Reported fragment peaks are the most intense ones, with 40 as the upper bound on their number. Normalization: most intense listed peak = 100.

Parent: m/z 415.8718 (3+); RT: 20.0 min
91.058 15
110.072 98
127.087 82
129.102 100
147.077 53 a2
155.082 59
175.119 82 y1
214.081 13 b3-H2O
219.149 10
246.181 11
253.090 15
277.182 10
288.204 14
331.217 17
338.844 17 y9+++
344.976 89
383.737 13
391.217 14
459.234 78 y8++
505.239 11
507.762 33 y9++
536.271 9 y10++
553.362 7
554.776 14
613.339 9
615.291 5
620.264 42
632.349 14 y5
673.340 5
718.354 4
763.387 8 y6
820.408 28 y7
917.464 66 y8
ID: SSGPPGMSNQKR, 0.99
Mods: none
Chemical formula: C49H84N18O18S
Calculated mass: 1244.5932 Da
Error: +0.3 ppm
Observed mass: 1244.594 Da
Order not shown by the fragments: S8-K11

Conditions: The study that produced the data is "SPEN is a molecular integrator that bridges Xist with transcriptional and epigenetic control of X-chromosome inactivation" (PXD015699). Sample origin: Mus musculus. Sample conditions: material: nuclear extract; extract: GFP-trap immunoprecipitate. Proteins were cut into peptides with trypsin. The instrument was Q Exactive HF-X, and the fragmentation method was HCD.